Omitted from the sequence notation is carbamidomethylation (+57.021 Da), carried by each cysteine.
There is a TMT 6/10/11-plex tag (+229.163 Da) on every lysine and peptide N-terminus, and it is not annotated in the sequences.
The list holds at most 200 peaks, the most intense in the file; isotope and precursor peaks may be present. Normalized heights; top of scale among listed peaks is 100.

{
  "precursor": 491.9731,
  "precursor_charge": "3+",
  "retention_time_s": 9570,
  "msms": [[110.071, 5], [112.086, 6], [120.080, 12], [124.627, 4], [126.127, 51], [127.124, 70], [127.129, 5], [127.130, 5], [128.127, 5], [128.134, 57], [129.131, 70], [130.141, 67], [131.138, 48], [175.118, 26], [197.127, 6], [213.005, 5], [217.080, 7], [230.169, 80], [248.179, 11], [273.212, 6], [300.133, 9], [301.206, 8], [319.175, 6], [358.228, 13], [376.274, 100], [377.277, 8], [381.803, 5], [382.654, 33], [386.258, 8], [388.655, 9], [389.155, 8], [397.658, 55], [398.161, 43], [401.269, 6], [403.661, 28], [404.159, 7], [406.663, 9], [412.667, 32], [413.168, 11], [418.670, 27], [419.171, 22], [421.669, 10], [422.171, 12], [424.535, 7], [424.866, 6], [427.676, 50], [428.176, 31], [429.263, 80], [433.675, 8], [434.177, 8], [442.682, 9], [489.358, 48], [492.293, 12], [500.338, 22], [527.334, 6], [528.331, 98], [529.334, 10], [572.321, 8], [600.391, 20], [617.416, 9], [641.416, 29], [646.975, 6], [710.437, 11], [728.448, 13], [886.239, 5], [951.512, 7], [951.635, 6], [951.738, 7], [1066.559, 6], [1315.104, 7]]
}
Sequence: GAAVLSEQIK
Estimated confidence: secure, 99%
Mass error: +0.4 ppm; Explained intensity: 60%; Backbone bonds with an ion: 8 of 9; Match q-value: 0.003; From protein: Cilia- and flagella-associated protein 45 (CFAP45, A8I9E8); Residues: 213-222; Taxon: Chlamydomonas reinhardtii; Order taken from the database: G1-A2
Labelled peaks: [(376.274, "y1"), (489.358, "y2"), (617.416, "y3"), (358.228, "b2"), (429.263, "b3"), (528.331, "b4"), (641.416, "b5"), (728.448, "b6"), (600.391, "y3-NH3"), (710.437, "b6-H2O"), (401.269, "a3"), (500.338, "a4"), (217.080, "int. SE"), (230.169, "intact tag"), (126.127, "reporter"), (127.124, "reporter"), (127.129, "reporter"), (127.130, "reporter"), (128.127, "reporter"), (128.134, "reporter"), (129.131, "reporter"), (130.141, "reporter"), (131.138, "reporter"), (377.277, "y1 13C"), (529.334, "b4 13C")]

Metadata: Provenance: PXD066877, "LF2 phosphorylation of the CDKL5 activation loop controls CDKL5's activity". The sample comes from Chlamydomonas reinhardtii. Sample details: method: TMT 6-plex, Q Exactive Plus. Digest: trypsin. Which fragmentation method? HCD.